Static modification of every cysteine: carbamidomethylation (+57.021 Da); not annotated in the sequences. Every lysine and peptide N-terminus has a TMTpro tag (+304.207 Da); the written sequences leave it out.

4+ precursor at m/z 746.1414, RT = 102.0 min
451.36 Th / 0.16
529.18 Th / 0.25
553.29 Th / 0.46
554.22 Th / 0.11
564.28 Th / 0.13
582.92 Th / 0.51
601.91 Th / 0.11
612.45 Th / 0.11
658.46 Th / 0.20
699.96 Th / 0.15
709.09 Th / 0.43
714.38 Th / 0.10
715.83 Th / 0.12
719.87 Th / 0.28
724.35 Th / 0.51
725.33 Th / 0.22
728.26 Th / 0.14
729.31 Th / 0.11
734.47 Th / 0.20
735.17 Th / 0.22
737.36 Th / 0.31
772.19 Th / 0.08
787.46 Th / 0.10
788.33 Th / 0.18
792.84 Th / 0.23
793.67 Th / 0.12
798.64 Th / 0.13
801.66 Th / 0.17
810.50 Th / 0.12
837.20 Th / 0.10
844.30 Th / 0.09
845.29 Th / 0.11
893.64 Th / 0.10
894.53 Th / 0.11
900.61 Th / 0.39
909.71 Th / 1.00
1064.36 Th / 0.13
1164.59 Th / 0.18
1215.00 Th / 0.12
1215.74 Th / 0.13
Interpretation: LHVFDANTLTWSQPETLGNPPSPR
Estimated confidence: probable
Molecular formula: C128[13C]7H206N34[15N]2O40 | Mass error: -0.1 ppm | Share of listed intensity explained: 52% | Protein match: Rab9 effector protein with kelch motifs (RABEPK, Q7Z6M1) | Location: 170-193 | Protein's organism: Homo sapiens | Measured neutral mass: 2980.536 Da | Order not shown by the fragments: L1-T8, W11-S12, P14-L17, G18-N19, P20-R24
Interpreted peaks:
| m/z | ion |
|---|---|
| 909.71 | b13^2+ |
| 724.35 | y7 |
| 582.92 | y11^2+ |
| 553.29 | y5 |
| 709.09 | b10^2+ |
| 900.61 | b13-18^2+ |
| 725.33 | y7 isotope |
| 658.46 | b9^2+ |
| 1164.59 | y11 or y21^2+ |
| 1215.00 | b19^2+ |
| 554.22 | y5 isotope |
| 601.91 | b8^2+ |
| 845.29 | b12^2+ |

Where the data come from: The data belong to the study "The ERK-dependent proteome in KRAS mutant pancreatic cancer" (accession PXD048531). Material from Homo sapiens was analysed. The sample: material: cultured cells; health: pancreatic ductal adenocarcinoma (KRAS mutant); extract: total peptides (global proteome); multiplexed conditions: SCH772984 1 uM vs vehicle (DMSO), 1 h and 24 h; fraction: 15. Protein cleavage by trypsin. Instrument used: Orbitrap Fusion Lumos. Fragmentation used: CID. Expect fragment mass errors of up to 0.5 m/z.